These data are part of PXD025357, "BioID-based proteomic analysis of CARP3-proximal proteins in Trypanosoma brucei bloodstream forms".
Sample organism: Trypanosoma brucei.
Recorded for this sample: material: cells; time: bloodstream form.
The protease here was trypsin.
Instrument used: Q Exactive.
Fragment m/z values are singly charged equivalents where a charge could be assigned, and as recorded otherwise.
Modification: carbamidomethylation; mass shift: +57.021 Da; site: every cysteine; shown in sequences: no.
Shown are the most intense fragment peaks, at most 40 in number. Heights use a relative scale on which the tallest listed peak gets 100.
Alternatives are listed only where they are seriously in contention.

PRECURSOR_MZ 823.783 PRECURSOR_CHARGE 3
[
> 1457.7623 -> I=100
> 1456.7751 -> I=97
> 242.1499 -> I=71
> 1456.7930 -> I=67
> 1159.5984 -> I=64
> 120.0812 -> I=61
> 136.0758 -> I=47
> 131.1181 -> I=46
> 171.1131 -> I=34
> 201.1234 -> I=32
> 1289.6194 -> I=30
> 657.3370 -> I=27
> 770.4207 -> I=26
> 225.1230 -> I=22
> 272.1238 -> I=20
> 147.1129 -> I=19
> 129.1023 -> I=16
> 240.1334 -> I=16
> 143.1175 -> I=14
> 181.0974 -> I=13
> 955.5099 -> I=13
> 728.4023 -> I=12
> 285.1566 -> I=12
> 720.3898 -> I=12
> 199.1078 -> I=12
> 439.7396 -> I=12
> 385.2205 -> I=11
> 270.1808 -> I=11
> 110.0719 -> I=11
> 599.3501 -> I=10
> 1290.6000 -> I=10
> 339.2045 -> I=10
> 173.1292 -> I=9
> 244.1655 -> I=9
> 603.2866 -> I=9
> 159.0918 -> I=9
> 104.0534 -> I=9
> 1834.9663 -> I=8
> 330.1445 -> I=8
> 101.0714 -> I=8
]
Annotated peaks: 147.1129 y1; 385.2205 y3; 599.3501 y5; 728.4023 y6; 955.5099 y8; 1159.5984 y10; 1456.7751 y13; 242.1499 b2; 129.1023 y1-H2O; 720.3898 y13-NH3++; 225.1230 b2-NH3; 285.1566 int LGN; 101.0714 imm Q; 110.0719 imm H; 120.0812 imm F
Sequence: LQLGNVTSTVPTVGFNLETLTHK [highly likely, 90%]
Modifications: none | Calculated monoisotopic mass: 2468.3275 Da | Matched intensity: 43% | Bond coverage: 8 of 22 | Source protein: ADP-ribosylation factor, putative (Tb07.2F2.550, Q57VI8) | Position in protein: 40-62 | Measured neutral mass: 2468.327 Da | Stretches of unproven order: L1-Q2, L3-V10, P11-V13, G14-F15, N16-L17, T19-L20, T21-H22